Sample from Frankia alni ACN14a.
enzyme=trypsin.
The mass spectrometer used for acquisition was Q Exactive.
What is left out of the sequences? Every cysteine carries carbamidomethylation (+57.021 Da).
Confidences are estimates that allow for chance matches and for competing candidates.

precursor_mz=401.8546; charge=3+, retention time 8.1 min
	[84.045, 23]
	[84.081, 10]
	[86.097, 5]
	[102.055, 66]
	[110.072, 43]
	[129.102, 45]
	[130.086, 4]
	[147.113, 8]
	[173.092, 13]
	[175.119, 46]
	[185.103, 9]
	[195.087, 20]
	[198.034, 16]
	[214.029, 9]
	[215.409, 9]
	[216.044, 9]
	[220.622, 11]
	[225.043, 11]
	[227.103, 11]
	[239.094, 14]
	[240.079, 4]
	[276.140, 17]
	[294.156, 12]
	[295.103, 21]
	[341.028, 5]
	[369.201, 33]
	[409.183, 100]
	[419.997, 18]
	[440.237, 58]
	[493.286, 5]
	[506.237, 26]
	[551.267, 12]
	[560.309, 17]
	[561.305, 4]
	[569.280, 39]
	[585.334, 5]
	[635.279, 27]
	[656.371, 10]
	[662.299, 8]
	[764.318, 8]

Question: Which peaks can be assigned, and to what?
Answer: b4 409.183, imm. E 102.055, y4 440.237, y1 175.119, imm. H 110.072, y5 569.280, y3 369.201, b6 635.279, b5 506.237, imm. E-H2O 84.045, b2 195.087, y5-H2O 2+ 276.140, b3 294.156, y5-H2O 551.267, y4 2+ 220.622, int(PE) 227.103, y3 2+ 185.103, b7 764.318

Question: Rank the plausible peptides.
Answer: HGVDPEEAGHR
Match confidence: very high

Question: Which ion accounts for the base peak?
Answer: m/z 409.183 represents b4, namely the first 4 residues (HGVD), charge 1+.

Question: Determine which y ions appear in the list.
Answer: y1, y3, y4 and y5.

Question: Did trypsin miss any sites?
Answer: There are none.